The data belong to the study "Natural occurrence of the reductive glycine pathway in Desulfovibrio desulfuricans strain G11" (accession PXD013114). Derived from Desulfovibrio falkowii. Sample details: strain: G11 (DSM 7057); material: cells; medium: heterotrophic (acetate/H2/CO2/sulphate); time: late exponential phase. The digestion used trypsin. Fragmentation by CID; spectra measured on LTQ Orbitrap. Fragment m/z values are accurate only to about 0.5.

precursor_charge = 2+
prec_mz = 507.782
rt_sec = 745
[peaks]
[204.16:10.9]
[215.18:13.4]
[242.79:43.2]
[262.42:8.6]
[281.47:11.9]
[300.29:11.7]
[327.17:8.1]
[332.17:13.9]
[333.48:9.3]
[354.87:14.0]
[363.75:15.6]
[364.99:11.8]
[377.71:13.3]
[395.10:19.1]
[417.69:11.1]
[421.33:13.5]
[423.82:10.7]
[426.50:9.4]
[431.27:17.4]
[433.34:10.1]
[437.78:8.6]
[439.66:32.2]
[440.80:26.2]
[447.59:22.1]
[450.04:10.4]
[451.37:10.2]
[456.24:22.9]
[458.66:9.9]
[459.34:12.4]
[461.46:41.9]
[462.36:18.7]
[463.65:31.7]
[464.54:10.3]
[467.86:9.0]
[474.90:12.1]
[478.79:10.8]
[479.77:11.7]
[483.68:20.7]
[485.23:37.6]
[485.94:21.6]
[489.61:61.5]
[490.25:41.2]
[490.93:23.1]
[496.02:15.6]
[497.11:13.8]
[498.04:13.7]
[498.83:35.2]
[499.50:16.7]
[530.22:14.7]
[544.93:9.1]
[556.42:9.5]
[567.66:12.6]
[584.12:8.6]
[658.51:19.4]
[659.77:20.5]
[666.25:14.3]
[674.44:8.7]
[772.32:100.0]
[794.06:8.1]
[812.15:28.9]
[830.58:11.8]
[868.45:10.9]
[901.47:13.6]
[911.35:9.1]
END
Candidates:
1) LENGAVVQGK (confidence 99%)
Chemical formula: C43H75N13O15
Bond coverage: 8 of 9
Organism: Desulfovibrio falkowii
Precursor neutral mass: 1013.549 Da
Order not shown by the fragments: G4-A5
Ion assignments: 204.16 -> y2; 215.18 -> a2; 242.79 -> b2; 332.17 -> y3; 431.27 -> y4; 451.37 -> y9²⁺; 485.23 -> b5; 498.83 -> precursor-H2O²⁺; 530.22 -> y5; 584.12 -> b6; 658.51 -> y7; 666.25 -> b7-NH3; 772.32 -> y8; 868.45 -> b9; 901.47 -> y9